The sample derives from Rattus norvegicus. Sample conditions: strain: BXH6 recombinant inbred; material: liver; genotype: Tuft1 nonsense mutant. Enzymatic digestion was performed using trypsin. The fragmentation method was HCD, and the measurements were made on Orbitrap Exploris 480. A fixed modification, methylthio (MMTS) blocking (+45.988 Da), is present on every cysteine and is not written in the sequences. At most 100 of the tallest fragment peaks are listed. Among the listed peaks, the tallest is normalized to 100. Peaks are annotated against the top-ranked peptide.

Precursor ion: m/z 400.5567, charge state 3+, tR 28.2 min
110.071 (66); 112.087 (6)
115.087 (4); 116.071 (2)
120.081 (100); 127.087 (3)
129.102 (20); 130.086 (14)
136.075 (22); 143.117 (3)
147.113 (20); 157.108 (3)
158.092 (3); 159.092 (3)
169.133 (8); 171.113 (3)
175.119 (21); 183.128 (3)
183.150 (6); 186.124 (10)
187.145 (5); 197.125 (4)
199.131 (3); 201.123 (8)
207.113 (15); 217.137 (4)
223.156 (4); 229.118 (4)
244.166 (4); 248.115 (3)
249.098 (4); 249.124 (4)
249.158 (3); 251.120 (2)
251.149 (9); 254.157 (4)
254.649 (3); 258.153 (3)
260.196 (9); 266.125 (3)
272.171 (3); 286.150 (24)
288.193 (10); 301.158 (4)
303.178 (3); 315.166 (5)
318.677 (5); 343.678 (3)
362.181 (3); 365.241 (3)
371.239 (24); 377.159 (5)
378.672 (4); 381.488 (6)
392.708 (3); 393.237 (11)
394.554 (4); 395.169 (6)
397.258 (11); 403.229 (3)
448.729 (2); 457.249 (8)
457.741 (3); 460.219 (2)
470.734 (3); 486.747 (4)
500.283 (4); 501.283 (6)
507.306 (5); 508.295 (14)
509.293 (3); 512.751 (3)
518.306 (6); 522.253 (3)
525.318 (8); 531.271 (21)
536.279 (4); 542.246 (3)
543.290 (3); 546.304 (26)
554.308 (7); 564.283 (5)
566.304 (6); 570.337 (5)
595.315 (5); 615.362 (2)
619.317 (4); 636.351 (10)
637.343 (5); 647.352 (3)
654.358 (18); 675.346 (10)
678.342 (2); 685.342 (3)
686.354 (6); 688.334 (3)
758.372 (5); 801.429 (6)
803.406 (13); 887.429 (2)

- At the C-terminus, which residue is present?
  Lysine [K].

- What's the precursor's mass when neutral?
  (m/z − 1.00728) × 3 = 1198.648 Da.

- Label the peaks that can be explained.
  F immonium 120.08, H immonium 110.07, b4 546.30, a3 371.24, b2 286.15, y1 147.11, y1-H2O 129.10, y5 654.36, y1-NH3 130.09, y4-NH3 508.30, b6 803.41, y3 397.26, y5-H2O 636.35, b5 675.35, HL internal 251.15, y2 260.20, y4 525.32, a4 518.31, EQH internal 395.17, y6 801.43, R-NH3 immonium 112.09, y5-H2O++ 318.68, y4-H2O 507.31, EQH-H2O internal 377.16, HL-CO internal 223.16, parent-H2O+++ 394.55, QH internal 266.13, a5 647.35, y3++ 199.13, a2 258.15, b7++ 470.73, y4-NH3++ 254.65, y6-NH3++ 392.71

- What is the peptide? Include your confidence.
  * REIFEQHLK, 99%

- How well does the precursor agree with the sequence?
  Since the calculated m/z is 400.5559, the error works out to +2.0 ppm.

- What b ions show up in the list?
  b2, b4, b5, b6 and b7.

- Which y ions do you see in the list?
  y1, y2, y3, y4, y5 and y6.